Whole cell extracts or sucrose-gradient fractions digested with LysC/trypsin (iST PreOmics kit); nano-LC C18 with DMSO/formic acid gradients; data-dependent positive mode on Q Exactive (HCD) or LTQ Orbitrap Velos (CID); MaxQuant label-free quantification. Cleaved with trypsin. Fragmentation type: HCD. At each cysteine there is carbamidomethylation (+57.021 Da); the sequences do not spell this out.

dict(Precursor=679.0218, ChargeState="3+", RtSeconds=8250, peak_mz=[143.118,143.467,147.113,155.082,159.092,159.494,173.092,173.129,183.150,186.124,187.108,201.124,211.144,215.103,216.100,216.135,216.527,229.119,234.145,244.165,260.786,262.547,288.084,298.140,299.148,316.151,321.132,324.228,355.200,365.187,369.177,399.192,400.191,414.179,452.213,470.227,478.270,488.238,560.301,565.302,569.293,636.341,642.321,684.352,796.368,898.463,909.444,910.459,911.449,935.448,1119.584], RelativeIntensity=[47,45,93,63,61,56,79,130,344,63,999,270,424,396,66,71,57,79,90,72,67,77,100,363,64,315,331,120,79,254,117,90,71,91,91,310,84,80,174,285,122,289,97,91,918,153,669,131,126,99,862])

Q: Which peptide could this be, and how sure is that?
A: DVTATVESLPLICASIMSK - 0.99

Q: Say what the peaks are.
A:
mz,ion
147.11,y1
155.08,TA-18 internal
173.09,TA internal
173.13,VT-28 internal
183.15,LP-28 internal
187.11,a2
201.12,VT internal
211.14,LP internal
215.10,b2
216.14,y2-18
229.12,VE internal
234.15,y2
298.14,b3-18
316.15,b3
324.23,LPL internal
365.19,y3
369.18,b4-18
470.23,b5-18
478.27,y4
488.24,b5
560.30,y10(2+)
565.30,y5
569.29,b6-18
636.34,y6
796.37,y7
898.46,b9-18
909.44,y8
1119.58,y10

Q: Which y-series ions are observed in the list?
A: y1, y2, y3, y4, y5, y6, y7, y8 and y10.

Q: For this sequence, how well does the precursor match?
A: Referenced to the computed m/z of 679.0198, the error is +2.9 ppm.